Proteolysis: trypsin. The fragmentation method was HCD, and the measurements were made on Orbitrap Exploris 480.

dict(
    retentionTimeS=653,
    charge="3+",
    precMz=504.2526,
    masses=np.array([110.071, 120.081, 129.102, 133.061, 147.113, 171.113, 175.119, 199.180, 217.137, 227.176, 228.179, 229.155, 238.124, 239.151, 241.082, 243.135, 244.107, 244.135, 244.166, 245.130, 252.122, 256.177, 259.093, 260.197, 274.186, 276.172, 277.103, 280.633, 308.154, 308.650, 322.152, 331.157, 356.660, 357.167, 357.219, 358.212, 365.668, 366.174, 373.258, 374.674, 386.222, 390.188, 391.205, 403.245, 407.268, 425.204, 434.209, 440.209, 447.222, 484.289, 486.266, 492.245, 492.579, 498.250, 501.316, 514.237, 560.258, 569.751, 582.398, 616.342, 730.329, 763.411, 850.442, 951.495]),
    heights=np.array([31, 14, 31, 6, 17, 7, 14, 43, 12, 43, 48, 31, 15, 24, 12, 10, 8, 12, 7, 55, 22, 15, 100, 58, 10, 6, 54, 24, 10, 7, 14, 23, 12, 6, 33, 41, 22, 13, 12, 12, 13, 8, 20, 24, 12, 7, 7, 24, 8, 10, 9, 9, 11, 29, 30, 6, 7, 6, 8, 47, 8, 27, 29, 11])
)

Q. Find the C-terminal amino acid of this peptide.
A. R = arginine.

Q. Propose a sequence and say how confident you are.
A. HLDHGTSFDQVVR
Conf.: 0.99

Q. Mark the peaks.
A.
616.342,y5
110.071,H immonium
501.316,y4
850.442,y7
498.250,precursor-H2O³⁺
763.411,y6
280.633,b5²⁺
331.157,b6²⁺
365.668,b7-H2O²⁺
252.122,b4²⁺
256.177,y2-H2O
175.119,y1
322.152,b6-H2O²⁺
120.081,F immonium
366.174,b3
373.258,y3
374.674,b7²⁺
951.495,y8
274.186,y2
484.289,y4-NH3
730.329,b7-H2O
560.258,b5
569.751,b10²⁺

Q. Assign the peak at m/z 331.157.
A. m/z 331.157 is identified as b6²⁺, representing the first 6 residues (HLDHGT), charge 2+.

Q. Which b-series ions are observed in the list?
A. b3, b4, b5, b6, b7 and b10.

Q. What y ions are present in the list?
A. y1, y2, y3, y4, y5, y6, y7 and y8.

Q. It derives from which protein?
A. Fructose-bisphosphate aldolase, class II (SAMN02745219_02846, A0A1M6KCB1, Desulfofundulus thermosubterraneus), residues 80 to 92.